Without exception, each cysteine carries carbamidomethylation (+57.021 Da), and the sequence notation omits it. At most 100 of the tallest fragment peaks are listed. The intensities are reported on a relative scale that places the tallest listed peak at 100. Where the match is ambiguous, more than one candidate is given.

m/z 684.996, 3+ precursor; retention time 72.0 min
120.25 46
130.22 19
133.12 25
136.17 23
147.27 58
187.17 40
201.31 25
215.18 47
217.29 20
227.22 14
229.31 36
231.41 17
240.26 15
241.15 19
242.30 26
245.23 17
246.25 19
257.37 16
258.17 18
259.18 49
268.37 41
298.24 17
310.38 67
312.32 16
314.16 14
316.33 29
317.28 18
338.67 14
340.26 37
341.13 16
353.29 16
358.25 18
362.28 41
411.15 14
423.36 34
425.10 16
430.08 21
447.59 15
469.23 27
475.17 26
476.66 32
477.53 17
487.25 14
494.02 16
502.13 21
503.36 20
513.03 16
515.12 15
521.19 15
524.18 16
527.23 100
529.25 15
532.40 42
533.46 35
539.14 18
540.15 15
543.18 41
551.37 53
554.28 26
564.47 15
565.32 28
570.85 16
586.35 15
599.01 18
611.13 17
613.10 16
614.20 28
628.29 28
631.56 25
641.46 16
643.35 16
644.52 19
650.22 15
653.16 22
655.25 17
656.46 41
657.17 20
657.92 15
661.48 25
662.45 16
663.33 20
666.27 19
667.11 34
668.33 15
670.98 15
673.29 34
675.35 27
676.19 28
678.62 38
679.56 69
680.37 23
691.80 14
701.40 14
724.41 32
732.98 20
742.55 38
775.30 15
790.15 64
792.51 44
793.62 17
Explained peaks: 147.27 -> y1 | 310.38 -> y2 | 423.36 -> y3 | 551.37 -> y4 | 679.56 -> y5 | 792.51 -> y6 | 259.18 -> b2 | 358.25 -> b3 | 487.25 -> b4 | 673.29 -> b6 | 631.56 -> b11^2+ | 340.26 -> b3-H2O or y5^2+ | 136.17 -> imm(Y) | 680.37 -> y5 iso1 | 793.62 -> y6 iso1
Candidate sequences:
1. EEVEGESLDLCLQQLYK [very strong]
Modified residues: only the fixed ones
Elemental formula: C88H141N21O33S
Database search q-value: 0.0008
Protein: Protein phosphatase 1E (Ppm1e, Q80TL0)
Location: 135-151
Taxon: Mus musculus
Observed mass: 2051.966 Da
Order taken from the database: G5-E6, S7-C11

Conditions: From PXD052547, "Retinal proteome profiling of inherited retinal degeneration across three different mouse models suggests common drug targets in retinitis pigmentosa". Organism of origin: Mus musculus. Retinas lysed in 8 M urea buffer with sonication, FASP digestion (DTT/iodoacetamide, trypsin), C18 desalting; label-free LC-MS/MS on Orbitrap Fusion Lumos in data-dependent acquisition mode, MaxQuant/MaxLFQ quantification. Recorded for this sample: material: retina; genotype: RhoP23H/WT heterozygous; health: retinitis pigmentosa model (autosomal dominant). Peptides were produced with trypsin as the protease. Acquisition details: instrument Orbitrap Fusion Lumos, fragmentation HCD. Low-resolution MS/MS; allow 0.5 m/z on fragment masses.